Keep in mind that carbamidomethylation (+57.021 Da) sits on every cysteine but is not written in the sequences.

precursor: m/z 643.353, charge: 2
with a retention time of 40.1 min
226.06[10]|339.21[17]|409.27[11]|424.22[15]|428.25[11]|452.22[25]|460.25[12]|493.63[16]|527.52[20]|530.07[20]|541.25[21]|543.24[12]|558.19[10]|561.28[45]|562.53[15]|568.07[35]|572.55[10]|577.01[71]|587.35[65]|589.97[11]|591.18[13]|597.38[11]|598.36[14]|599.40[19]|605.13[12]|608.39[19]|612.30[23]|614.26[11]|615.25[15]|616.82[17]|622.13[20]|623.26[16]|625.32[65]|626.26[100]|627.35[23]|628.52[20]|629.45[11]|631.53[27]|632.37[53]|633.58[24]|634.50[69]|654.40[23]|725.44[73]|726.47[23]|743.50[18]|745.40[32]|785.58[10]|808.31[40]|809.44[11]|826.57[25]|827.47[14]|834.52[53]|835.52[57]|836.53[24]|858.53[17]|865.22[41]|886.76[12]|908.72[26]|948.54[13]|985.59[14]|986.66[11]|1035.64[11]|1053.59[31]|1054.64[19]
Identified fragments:
  460.25 y5
  541.25 b5
  561.28 y6
  632.37 y7
  634.50 p-H2O++
  654.40 b6
  725.44 b7
  726.47 b7 M+1
  745.40 y8
  826.57 b8
  827.47 b8 M+1
  1035.64 b11-H2O
  1053.59 b11
  1054.64 b11 M+1
Putative IDs:
  LLDAQLATGGIVD (confidence 90%)
PTMs: none; Elemental formula: C56H96N14O20; Matched intensity: 28%; Bond coverage: 5 of 12; Protein's organism: Homo sapiens; Cleavage: one end was not made by the enzyme; Order not fixed by the main ion series: L1-Q5, G9-I11, V12-D13

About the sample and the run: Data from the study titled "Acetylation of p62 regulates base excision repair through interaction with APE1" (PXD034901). Derived from Homo sapiens. Sample details: material: cells; genotype: Flag-p62 K264Q (acetylation-mimic) expression; treatment: pull-down bait Flag-p62-K264Q; extract: Flag-M2 affinity purification. Proteolytic enzyme: trypsin. Instrument: LTQ Orbitrap Elite (fragmentation by CID). Fragment m/z values are accurate only to about 0.5.